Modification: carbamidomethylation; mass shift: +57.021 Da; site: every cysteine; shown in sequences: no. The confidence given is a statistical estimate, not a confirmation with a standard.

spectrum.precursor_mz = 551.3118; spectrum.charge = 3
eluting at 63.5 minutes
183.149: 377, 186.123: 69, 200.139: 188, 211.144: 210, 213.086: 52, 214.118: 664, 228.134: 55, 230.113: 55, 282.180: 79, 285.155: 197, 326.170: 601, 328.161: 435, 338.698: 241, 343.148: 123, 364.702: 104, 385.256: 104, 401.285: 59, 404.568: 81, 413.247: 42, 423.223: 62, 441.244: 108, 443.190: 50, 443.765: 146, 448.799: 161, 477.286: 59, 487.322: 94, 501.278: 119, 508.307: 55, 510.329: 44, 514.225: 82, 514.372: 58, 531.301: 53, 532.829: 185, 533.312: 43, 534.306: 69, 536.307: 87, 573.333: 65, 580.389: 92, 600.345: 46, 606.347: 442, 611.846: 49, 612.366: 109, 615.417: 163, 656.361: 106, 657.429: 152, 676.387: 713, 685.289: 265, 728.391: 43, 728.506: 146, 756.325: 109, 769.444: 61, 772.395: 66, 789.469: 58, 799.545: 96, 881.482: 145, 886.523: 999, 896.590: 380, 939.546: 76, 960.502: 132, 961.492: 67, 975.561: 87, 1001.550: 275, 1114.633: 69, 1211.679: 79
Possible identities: {"(+43.01)-AVNIPLDPLPGHPLR": 0.99}
Error: -4.2 ppm; Intensity explained: 61%; Source protein: Zinc finger CCCH domain-containing protein 4 (ZC3H4, Q9UPT8); Position in protein: 936-950; Organism: Homo sapiens
What each peak is:
  886.523 y8
  676.387 y6
  214.118 b2
  326.170 PLD internal
  606.347 y11++
  328.161 b3
  183.149 IP-CO internal
  1001.550 y9
  338.698 y6++
  211.144 IP internal
  200.139 NI-CO internal
  443.765 y8++
  501.278 y9++
  441.244 b4
  385.256 y3
  536.307 PLDPL internal
  1211.679 y11
  186.123 a2
  1114.633 y10
  423.223 PLDP internal
  769.444 y14++
  789.469 y7
  228.134 NI internal
  213.086 DP internal
  413.247 a4

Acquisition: Sample source (organism): Homo sapiens. The sample: strain: BT-474; material: cultured breast cancer cells; extract: full proteome, hydrophilic strong anion exchange fractionation; fraction: 4. Peptides were produced with trypsin as the protease. Fragmentation: HCD.